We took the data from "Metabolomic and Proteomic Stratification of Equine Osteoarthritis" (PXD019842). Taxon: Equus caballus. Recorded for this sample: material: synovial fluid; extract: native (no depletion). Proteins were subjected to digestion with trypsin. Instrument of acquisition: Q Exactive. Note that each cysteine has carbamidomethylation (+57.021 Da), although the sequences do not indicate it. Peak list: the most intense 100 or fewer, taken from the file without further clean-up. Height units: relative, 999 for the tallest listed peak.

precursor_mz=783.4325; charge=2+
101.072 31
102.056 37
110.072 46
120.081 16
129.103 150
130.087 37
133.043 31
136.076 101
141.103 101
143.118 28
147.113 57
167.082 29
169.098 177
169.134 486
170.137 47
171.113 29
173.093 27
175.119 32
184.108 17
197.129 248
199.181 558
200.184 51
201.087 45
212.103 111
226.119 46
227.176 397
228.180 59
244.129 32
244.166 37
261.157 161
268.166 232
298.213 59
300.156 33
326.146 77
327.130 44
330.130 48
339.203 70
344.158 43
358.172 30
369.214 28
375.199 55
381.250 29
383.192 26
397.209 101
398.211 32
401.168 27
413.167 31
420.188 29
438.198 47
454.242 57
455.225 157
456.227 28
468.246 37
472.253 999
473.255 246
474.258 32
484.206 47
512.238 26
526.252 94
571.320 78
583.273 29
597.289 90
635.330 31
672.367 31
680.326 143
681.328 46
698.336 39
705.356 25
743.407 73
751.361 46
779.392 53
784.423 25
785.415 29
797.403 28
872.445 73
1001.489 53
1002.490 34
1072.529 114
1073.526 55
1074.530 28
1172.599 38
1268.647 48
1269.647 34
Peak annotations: y1+ +K (147.11) | y2+ +N (261.16) | y3+ +N (375.20) | y4+ +P (472.25) | y5+ +V (571.32) | y6+ +T (672.37) | y7+ +A (743.41) | y8+ +E (872.45) | y9+ +E (1001.49) | y10+ +A (1072.53) | y12+ +PV (1268.65) | b2+ +LI (227.18) | b3+ +A (298.21) | y1-H2O+ (129.10) | y1-NH3+ (130.09) | y2-NH3+ (244.13) | y3-NH3+ (358.17) | y4-H2O+ (454.24) | y4-NH3+ (455.23) | a2+ (199.18) | int(AP-CO) (141.10) | int(VA-CO) (143.12) | int(AP) (169.10) | int(PV-CO) (169.13) | int(VA) (171.11) | int(AT) (173.09) | int(PN-CO) (184.11) | int(PV) (197.13) | int(AE) (201.09) | int(PN) (212.10) | int(APV) (268.17) | int(VAE) (300.16) | int(PNN) (326.15) | int(AEE) (330.13) | int(APVA) (339.20) | int(ATVP) (369.21) | int(IAPV) (381.25) | int(PVAE) (397.21) | int(AEEA) (401.17) | int(PVAEE) (526.25) | int(PVAEEA) (597.29) | imm(E) (102.06) | int(PV-CO) iso1 (170.14) | a2+ iso1 (200.18) | b2+ iso1 (228.18) | int(PVAE) iso1 (398.21) | y4-NH3+ iso1 (456.23) | y4+ iso1 (473.26) | y4+ iso2 (474.26) | y9+ iso1 (1002.49) | y10+ iso1 (1073.53) | y10+ iso2 (1074.53) | y12+ iso1 (1269.65)
Suggested sequence: LIAPVAEEATVPNNK, secure
Share of listed intensity explained: 83%
Bond coverage: 12 of 14
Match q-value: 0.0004
Protein: L-lactate dehydrogenase (LDHB, A0A3Q2LJK9)
Protein positions: 65-79
Precursor neutral mass: 1564.850 Da
Stretches of unproven order: P4-V5